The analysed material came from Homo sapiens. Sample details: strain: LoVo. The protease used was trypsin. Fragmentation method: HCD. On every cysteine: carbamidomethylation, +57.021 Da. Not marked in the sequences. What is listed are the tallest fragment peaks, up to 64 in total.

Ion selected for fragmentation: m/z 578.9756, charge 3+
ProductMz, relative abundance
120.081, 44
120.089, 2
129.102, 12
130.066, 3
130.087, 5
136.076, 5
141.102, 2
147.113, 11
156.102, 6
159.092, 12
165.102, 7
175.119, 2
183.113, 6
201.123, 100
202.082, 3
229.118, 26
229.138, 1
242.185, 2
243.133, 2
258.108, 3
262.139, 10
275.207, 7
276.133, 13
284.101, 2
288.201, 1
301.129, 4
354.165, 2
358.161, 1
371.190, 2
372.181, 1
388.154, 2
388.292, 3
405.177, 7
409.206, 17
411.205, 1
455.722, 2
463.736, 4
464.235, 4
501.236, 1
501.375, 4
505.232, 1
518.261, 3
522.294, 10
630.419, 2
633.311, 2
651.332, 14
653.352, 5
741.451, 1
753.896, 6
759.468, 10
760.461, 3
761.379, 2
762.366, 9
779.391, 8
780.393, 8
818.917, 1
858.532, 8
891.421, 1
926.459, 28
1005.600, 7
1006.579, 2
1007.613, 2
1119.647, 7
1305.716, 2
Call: VESNWNFVEELLKK - confident
Chemical formula: C80H123N19O24
Species: Homo sapiens
Observed mass: 1733.905 Da
What each peak is: 120.081: imm(F) | 129.102: y1-18 | 130.087: y1-17 | 147.113: y1 | 159.092: imm(W) | 201.123: a2 | 202.082: SN internal | 229.118: b2 | 242.185: LK internal | 243.133: EL internal | 275.207: y2 | 301.129: NW internal | 358.161: VEE internal | 388.292: y3 | 501.375: y4 | 505.232: FVEE internal | 630.419: y5 | 741.451: y6-18 | 753.896: y12^2+ | 759.468: y6 | 858.532: y7 | 1005.600: y8 | 1119.647: y9 | 1305.716: y10